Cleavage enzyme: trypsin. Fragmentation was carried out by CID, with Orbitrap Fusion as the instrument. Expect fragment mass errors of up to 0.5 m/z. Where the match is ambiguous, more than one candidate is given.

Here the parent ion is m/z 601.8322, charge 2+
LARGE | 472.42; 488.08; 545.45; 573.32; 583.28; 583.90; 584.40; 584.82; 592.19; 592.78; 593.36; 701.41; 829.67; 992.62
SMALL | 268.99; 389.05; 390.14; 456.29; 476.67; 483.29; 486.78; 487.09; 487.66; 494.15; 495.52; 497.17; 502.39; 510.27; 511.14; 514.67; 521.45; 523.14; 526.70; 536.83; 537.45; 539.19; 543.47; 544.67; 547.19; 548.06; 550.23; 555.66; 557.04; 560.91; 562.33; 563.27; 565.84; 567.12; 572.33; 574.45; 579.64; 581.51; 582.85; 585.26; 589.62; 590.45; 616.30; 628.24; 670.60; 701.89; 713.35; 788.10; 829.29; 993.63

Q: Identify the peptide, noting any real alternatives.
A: IPYQQTPLSR
Confidence: 99%

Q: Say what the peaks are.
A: y4 (472.42), y8-H2O++ (488.08), b4 (502.39), y9++ (545.45), y5 (573.32), y5 iso1 (574.45), parent-H2O++ (592.78), y6 (701.41), y7 (829.67), y8 (992.62), y8 iso1 (993.63)

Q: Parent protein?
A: (thale cress) hypothetical protein (At5g12120, A0A178U7T2), residues 358 to 367; it is shared, with other genes numbering 1.

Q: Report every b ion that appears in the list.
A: b4.

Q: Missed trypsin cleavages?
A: Missed cleavages: none.

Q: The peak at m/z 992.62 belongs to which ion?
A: m/z 992.62 corresponds to y8, i.e. the last 8 residues (YQQTPLSR), charge 1+.